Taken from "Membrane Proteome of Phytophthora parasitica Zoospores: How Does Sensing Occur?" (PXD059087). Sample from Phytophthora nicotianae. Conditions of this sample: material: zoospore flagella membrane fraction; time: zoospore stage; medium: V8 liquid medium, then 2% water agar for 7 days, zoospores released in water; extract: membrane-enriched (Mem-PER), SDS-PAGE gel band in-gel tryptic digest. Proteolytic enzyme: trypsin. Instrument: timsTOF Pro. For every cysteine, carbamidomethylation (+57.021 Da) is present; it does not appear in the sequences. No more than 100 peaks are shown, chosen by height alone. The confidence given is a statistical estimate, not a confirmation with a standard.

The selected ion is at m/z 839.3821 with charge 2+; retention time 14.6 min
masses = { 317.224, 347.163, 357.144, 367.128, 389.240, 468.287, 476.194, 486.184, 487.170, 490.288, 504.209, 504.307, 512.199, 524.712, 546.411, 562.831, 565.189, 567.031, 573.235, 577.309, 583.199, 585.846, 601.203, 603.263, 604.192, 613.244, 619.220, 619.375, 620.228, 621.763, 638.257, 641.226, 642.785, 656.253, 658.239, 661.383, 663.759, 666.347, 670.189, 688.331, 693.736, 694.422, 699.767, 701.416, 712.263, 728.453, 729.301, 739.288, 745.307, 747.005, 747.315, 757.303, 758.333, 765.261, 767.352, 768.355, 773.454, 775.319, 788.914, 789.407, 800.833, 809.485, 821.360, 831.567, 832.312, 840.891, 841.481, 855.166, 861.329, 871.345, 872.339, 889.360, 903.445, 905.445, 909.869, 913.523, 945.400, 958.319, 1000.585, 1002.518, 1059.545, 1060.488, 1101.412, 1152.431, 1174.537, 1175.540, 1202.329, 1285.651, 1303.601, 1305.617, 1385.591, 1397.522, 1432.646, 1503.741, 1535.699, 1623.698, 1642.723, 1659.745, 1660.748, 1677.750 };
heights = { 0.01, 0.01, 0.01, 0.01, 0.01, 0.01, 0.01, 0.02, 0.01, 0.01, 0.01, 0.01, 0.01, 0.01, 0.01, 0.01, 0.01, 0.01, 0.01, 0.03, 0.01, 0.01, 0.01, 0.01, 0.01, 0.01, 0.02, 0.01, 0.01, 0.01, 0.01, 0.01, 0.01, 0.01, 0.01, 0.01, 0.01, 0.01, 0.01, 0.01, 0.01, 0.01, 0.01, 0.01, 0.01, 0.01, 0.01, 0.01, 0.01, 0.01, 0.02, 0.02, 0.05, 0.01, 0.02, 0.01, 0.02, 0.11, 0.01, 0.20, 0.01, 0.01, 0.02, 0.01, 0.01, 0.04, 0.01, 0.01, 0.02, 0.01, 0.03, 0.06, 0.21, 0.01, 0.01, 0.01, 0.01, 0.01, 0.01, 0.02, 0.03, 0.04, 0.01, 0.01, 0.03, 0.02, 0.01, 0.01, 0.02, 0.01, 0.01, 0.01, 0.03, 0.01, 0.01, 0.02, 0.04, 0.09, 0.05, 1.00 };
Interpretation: GSTEEN[+0.9840]GVNPDSTLEK
Confidence: 99%
Also possible: none found
PTMs: deamidation on N6
Chemical formula: C67H108N18O32
Monoisotopic mass: 1676.7377 Da
Explained intensity: 72%
Cleavages seen: 11 of 15
Annotated peaks: 1677.750 [p]; 903.445 [y8]; 789.407 [y7]; 775.319 [b8]; 889.360 [b9]; 758.333 [y14-H2O(2+)]; 1432.646 [y13]; 1059.545 [y10]; 1174.537 [y11]; 577.309 [y5]; 872.339 [b9-NH3]; 619.220 [b6]; 757.303 [b8-H2O]; 1303.601 [y12]; 1002.518 [y9]; 486.184 [b5-H2O]; 747.315 [a8]; 1175.540 [y11 13C]; 767.352 [y14(2+)]; 658.239 [b7-H2O]; 490.288 [y4]; 601.203 [b6-H2O]; 1101.412 [b11]; 871.345 [b9-H2O]; 389.240 [y3]; 620.228 [b6 13C]; 357.144 [b4-H2O]; 1385.591 [b14-NH3]